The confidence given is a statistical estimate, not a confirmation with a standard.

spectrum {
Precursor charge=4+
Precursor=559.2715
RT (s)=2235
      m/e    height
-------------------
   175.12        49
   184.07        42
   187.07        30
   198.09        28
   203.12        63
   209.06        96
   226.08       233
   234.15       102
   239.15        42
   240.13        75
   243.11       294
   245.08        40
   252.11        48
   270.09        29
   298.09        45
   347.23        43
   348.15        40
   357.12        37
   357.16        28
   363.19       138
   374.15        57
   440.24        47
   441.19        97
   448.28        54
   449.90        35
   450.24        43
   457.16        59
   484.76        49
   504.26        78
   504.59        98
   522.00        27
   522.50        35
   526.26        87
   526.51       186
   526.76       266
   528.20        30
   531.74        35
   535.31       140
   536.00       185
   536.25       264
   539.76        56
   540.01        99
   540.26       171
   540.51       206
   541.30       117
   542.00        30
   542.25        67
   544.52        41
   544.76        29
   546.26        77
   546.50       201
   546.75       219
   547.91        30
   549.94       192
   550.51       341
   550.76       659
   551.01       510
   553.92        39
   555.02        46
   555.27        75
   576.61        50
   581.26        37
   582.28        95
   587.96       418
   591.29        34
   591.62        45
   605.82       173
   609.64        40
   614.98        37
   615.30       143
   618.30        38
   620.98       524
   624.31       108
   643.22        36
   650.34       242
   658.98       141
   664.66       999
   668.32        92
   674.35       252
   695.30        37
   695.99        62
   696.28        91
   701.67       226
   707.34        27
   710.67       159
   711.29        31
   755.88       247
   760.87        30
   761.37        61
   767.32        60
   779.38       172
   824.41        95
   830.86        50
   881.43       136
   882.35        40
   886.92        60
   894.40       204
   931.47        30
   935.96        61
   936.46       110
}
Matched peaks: y1 (175.12), y3 (440.24), y5 2+ (363.19), y7 2+ (484.76), y8 2+ (541.30), y9 2+ (605.82), y10 2+ (674.35), y10 3+ (449.90), y11 2+ (755.88), y11 3+ (504.26), y12 2+ (824.41), y12 3+ (549.94), y13 2+ (881.43), y13 3+ (587.96), y14 3+ (620.98), y15 3+ (664.66), y16 3+ (707.34), b2 (243.11), b3 (374.15), b2-NH3 (226.08), b3-NH3 (357.12), parent-NH3 4+ (555.02), y10 3+ 13C (450.24), y11 3+ 13C (504.59), parent-NH3 4+ 13C (555.27)
Proposed peptide: NQMVNHYHEIKDREHQR
Confidence in the match: very strong, 99%
Next best: none found
Chemical formula: C93H144N34O29S; Theoretical neutral mass: 2233.0559 Da; Mass error: +0.4 ppm; Share of listed intensity explained: 37%; Backbone bonds with an ion: 13 of 16; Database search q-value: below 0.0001; Protein: Eukaryotic translation initiation factor 3 subunit A (eIF3a, Q9VN25); Residues the ladder does not order: K11-D12, R13-E14, H15-Q16
Another precursor seems to contribute: QKPEDDADEDSTLSK [z=3] - y2 (234.15), y3 (347.23), y4 (448.28), y5 (535.31), y6 (650.34), y7 (779.38), y8 (894.40)

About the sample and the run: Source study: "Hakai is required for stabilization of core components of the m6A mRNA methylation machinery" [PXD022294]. Biological source: Drosophila melanogaster. Conditions of this sample: strain: S2R+; material: cells; genotype: control knockdown (lacZ dsRNA). Proteolysis was carried out with trypsin. The measurements used Q Exactive Plus as the mass spectrometer and HCD for fragmentation.